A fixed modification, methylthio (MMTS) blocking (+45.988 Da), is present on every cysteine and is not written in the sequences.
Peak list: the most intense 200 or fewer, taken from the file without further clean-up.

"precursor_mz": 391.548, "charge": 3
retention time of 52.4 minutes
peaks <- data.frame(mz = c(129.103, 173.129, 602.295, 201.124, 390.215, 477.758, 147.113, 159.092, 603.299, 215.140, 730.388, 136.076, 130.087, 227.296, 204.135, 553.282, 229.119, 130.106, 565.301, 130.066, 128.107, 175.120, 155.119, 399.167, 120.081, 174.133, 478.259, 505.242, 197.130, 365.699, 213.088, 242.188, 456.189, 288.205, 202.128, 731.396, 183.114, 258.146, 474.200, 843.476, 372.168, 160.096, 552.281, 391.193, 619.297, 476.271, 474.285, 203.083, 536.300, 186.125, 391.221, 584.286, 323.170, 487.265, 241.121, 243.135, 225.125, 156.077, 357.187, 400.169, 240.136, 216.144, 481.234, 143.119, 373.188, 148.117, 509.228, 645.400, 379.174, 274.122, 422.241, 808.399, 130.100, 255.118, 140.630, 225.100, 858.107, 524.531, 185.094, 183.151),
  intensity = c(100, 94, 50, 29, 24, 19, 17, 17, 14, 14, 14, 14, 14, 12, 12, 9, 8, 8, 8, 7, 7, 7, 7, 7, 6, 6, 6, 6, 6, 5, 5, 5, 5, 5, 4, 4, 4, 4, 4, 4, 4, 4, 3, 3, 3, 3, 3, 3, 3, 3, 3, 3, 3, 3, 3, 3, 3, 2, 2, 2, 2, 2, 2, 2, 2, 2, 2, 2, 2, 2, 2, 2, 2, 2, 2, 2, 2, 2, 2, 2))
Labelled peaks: 147.11 = y1; 204.14 = y2; 505.24 = y4; 602.30 = y5; 730.39 = y6; 365.70 = y6++; 843.48 = y7; 422.24 = y7++; 536.30 = y9++; 201.12 = b2; 129.10 = y1-H2O; 130.09 = y1-NH3; 186.13 = y2-H2O; 373.19 = y3-NH3; 584.29 = y5-H2O; 357.19 = y6-NH3++; 477.76 = y8-H2O++; 183.11 = b2-H2O; 173.13 = a2; 185.09 = int(PD-CO); 213.09 = int(PD); 215.14 = int(EL-CO); 225.13 = int(EL-H2O); 229.12 = int(VE); 242.19 = int(LK); 243.14 = int(EL); 399.17 = int(PDW); 456.19 = int(PDWG); 159.09 = imm(W); 148.12 = y1 iso1; 160.10 = imm(W) iso1; 174.13 = a2 iso1; 202.13 = b2 iso1; 216.14 = int(EL-CO) iso1; 400.17 = int(PDW) iso1; 478.26 = y8-H2O++ iso1; 603.30 = y5 iso1; 731.40 = y6 iso1
Sequence: TVELKPDWGK
Estimated probability: 0.99
Chemical formula: C54H85N13O16
Theoretical neutral mass: 1171.6237 Da
Explained intensity: 72%
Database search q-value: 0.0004
Observed mass: 1171.622 Da
Order not fixed by the main ion series: D7-W8

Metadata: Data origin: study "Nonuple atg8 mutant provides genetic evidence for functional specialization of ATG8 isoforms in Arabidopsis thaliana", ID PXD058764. The sample originates from Arabidopsis thaliana. The sample: strain: Col-0; material: seedlings, 7-day-old; extract: streptavidin pull-down of biotinylated proteins, on-bead trypsin digest. Digestion enzyme: trypsin. Which instrument and fragmentation? Orbitrap Exploris 480 and HCD.